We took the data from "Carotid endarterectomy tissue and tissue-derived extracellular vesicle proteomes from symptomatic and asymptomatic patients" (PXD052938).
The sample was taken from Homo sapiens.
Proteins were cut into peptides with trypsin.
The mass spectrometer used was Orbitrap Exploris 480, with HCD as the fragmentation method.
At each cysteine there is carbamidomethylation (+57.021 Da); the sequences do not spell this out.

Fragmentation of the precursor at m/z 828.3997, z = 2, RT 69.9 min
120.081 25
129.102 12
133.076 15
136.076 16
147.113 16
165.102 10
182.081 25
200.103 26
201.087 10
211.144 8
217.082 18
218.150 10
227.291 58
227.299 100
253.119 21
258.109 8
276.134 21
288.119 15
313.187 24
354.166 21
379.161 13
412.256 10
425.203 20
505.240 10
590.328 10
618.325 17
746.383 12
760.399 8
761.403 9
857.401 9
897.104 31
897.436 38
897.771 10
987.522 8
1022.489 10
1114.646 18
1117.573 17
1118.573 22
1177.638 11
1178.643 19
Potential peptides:
1. FQSAAIGALQEASEAY 90%
Cleavages seen: 7 of 15 | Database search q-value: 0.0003 | Precursor neutral mass: 1654.785 Da | Peptide ends: one end was not made by the enzyme | Order taken from the database: F1-Q2, S3-A5, G7-A8, L9-Q10, E11-E14
Labelled peaks:
- 182.081: y1
- 253.119: y2
- 276.134: b2
- 505.240: b5
- 618.325: b6
- 746.383: b8
- 987.522: b10
- 590.328: a6
- 288.119: internal-EAS
- 313.187: internal-ALQ
- 120.081: imm. F
- 136.076: imm. Y